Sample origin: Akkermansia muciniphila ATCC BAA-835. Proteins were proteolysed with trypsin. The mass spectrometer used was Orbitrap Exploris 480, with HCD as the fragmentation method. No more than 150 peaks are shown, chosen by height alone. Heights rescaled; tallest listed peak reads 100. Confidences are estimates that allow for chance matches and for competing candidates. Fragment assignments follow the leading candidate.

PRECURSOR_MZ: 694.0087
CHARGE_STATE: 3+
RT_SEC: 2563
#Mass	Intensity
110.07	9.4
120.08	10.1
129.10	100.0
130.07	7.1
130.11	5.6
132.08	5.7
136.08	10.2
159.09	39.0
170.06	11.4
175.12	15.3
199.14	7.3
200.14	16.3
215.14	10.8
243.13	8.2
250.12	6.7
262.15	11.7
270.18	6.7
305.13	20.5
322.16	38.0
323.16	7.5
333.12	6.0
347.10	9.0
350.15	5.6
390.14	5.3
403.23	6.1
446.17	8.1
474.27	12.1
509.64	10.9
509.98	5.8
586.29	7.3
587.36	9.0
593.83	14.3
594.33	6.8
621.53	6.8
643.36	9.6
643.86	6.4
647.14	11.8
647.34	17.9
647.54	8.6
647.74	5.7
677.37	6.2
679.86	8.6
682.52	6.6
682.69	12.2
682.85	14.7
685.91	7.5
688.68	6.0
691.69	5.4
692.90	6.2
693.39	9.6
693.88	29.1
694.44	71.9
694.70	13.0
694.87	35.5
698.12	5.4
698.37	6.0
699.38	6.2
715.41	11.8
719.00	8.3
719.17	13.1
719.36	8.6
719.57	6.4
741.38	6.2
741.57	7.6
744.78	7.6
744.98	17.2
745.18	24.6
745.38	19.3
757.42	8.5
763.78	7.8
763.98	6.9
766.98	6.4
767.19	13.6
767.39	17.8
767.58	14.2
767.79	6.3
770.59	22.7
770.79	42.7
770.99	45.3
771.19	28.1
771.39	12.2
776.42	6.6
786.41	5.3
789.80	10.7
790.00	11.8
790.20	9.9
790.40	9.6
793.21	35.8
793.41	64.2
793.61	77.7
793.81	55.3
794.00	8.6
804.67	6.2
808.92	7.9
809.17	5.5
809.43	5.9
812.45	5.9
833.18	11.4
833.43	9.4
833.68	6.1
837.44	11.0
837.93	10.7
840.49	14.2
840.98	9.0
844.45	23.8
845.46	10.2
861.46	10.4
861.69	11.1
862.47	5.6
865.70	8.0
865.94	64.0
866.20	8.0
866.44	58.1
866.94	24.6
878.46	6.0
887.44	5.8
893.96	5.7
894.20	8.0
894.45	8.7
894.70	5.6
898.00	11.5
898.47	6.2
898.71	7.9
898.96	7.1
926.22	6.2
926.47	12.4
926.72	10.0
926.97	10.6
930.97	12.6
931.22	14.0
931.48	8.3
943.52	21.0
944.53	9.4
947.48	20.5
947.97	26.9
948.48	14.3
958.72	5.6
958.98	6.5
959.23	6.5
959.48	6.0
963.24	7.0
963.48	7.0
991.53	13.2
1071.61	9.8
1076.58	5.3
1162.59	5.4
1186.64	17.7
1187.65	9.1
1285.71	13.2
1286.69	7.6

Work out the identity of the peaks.
175.12 is y1 +R | 403.23 is y3 +ID | 474.27 is y4 +A | 715.41 is y6 +QL | 844.45 is y7 +E | 943.52 is y8 +V | 1071.61 is y9 +K | 1186.64 is y10 +D | 593.83 is y10²⁺ | 1285.71 is y11 +V | 643.36 is y11²⁺ | 757.42 is y13²⁺ +EV | 808.92 is y14²⁺ +C | 837.44 is y15²⁺ +G | 865.94 is y16²⁺ +G | 947.48 is y17²⁺ +Y | 350.15 is b2 +WY | 698.37 is y6-NH3 | 887.44 is b16-NH3²⁺ | 322.16 is a2 | 347.10 is internal GGCE | 136.08 is imm. Y | 159.09 is imm. W | 323.16 is a2 M+1 | 594.33 is y10²⁺ M+1 | 643.86 is y11²⁺ M+1 | 809.43 is y14²⁺ M+1 | 837.93 is y15²⁺ M+1 | 845.46 is y7 M+1 | 866.44 is y16²⁺ M+1 | 866.94 is y16²⁺ M+2 | 944.53 is y8 M+1 | 947.97 is y17²⁺ M+1 | 948.48 is y17²⁺ M+2 | 1187.65 is y10 M+1

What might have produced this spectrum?
* WYGGCEVVDKVEQLAIDR | 99%

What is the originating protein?
Serine hydroxymethyltransferase (glyA, B2UM06), residues 209 to 226.

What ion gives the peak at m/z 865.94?
You are looking at y16²⁺ at m/z 865.94, which corresponds to the last 16 residues (GGCEVVDKVEQLAIDR), charge 2+.